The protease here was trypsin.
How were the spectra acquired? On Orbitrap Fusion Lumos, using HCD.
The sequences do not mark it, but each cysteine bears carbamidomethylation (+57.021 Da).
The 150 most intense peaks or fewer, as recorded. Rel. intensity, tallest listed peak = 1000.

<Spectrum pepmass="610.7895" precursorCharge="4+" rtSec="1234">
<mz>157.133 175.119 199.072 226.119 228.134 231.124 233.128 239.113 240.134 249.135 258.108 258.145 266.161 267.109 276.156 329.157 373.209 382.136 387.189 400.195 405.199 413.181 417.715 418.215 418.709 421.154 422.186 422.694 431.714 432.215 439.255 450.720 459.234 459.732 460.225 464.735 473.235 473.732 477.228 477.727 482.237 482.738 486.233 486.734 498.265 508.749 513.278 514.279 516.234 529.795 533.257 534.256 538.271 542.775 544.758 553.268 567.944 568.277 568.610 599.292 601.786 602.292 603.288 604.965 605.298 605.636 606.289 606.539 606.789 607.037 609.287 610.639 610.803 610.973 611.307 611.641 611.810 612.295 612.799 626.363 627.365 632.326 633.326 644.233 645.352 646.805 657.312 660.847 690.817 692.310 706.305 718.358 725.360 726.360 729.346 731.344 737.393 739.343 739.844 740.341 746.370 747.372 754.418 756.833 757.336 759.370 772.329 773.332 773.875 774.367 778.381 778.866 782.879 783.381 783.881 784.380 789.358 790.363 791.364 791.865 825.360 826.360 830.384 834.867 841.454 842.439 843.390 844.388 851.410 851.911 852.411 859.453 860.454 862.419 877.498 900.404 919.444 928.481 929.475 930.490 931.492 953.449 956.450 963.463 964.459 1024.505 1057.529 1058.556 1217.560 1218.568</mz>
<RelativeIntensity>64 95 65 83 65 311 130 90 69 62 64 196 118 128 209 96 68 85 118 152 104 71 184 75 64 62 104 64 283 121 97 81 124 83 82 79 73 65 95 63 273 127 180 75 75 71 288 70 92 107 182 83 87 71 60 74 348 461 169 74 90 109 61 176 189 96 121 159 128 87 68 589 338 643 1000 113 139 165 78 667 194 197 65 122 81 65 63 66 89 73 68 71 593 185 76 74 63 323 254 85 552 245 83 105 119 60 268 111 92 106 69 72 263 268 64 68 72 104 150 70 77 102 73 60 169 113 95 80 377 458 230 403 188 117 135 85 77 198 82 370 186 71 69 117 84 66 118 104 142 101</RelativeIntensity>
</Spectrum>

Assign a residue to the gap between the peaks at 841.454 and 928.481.
The gap equals 87.027 and corresponds to serine (S), which has a residue mass of 87.032.

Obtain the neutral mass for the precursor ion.
Taking the proton mass 1.00728 off the m/z and then multiplying by 4 gives 2439.129 Da.

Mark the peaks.
y2: 276.156
y3: 373.209
y5: 626.363
y6: 754.418
y7: 841.454
y8: 928.481
y9: 1057.529
y10: 1217.560
y11(2+): 690.817
y12(2+): 739.343
b3: 329.157
b4: 400.195
b5: 513.278
b7: 725.360
b8: 862.419
b8(2+): 431.714
b9: 963.463
b9(2+): 482.237
b12(2+): 692.310
b13(2+): 756.833
y2-H2O: 258.145
y6-NH3: 737.393
b9-H2O(2+): 473.235
b11-H2O(2+): 603.288
p-H2O(4+): 606.289
internal PYC: 421.154
b8(2+) iso1: 432.215
b9-H2O(2+) iso1: 473.732
b9(2+) iso1: 482.738
b5 iso1: 514.279
p-H2O(4+) iso1: 606.539
p-H2O(4+) iso2: 606.789
p-H2O(4+) iso3: 607.037
y5 iso1: 627.365
b7 iso1: 726.360
y12(2+) iso1: 739.844
y12(2+) iso2: 740.341
b13(2+) iso1: 757.336
b9 iso1: 964.459
y10 iso1: 1218.568

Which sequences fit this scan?
RGDALPDHTPYCESSQPRPEK
ID confidence: very high, 99%
Other candidates: none in contention
Likely co-fragmented peptide: KHEDFDKAINVQEEK (3+), giving b2 266.161, y3 405.199, y4 533.257, y5 632.326, y6 746.370, b6 772.329, y7 859.453, y8 930.490